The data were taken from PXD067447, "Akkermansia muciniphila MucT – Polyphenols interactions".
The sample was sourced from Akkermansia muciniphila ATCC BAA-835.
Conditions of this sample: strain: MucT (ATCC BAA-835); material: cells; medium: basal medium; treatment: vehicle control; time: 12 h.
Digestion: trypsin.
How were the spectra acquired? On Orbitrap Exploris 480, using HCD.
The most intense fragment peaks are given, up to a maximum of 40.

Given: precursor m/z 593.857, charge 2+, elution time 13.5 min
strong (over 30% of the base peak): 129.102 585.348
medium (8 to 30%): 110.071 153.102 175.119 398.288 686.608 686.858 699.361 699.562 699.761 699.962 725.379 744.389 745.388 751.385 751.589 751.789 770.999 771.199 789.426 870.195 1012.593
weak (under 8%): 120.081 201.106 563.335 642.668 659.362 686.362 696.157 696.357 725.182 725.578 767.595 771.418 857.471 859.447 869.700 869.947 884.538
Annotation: y1 +R at 175.119 | y4 +FIQ at 563.335 | y6 +PE at 789.426 | b3 +KLR at 398.288 | b7 at 884.538 | b8 +Q at 1012.593 | y6-H2O at 771.418 | precursor-NH3++ at 585.348 | imm(F) at 120.081
Top candidate: KLRPEFIQR
How sure: 99%
Elemental formula: C54H91N17O13; Backbone bonds with an ion: 4 of 8; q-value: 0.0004; From protein: Uncharacterized protein (Amuc_0229, B2UMC3); Protein positions: 42-50; Observed mass: 1185.699 Da; Residues whose order the peaks leave open: K1-R3, P4-E5, F6-I7